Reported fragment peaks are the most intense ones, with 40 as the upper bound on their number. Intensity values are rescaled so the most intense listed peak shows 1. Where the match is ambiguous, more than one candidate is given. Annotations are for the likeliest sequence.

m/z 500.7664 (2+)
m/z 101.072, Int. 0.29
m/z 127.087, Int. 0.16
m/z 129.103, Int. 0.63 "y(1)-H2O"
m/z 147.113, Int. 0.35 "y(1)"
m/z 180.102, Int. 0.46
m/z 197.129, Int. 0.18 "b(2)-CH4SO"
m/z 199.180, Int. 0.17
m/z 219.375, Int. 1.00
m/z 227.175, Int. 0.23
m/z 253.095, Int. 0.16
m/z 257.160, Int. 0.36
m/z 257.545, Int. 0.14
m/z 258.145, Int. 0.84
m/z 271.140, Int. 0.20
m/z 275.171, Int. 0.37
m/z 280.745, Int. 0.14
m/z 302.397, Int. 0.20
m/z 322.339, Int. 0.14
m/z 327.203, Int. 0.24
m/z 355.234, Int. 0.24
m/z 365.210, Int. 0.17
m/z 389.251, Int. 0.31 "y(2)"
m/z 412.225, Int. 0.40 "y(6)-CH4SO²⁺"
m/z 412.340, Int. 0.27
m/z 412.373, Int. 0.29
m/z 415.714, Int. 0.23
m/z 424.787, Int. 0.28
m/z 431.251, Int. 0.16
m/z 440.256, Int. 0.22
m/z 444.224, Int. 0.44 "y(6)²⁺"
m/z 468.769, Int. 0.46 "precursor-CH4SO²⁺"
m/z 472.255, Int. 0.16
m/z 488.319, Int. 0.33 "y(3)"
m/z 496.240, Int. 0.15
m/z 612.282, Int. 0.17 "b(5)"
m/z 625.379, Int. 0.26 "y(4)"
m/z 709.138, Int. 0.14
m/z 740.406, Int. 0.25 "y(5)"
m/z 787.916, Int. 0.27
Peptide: IM[+15.9949]DHVK[+114.0429]K
How sure: almost certain
PTMs: oxidation on M2 and a diglycine remnant of ubiquitin on K6
Elemental formula: C42H73N13O13S
Share of listed intensity explained: 33%
Cleavages seen: 6 of 6
Precursor neutral mass: 999.518 Da
Order taken from the database: none

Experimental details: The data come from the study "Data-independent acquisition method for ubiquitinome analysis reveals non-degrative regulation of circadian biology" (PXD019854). This sample is of Homo sapiens origin. Sample conditions: strain: U2OS; material: cells; treatment: MG132 (proteasome inhibitor); dose: 10 µM; time: 4 h; medium: DMEM with 10% fetal bovine serum; extract: diGly (K-ε-GG) antibody enrichment; fraction: pool P1. For digestion, trypsin was used. Instrument used: Q Exactive. Fragmentation used: HCD.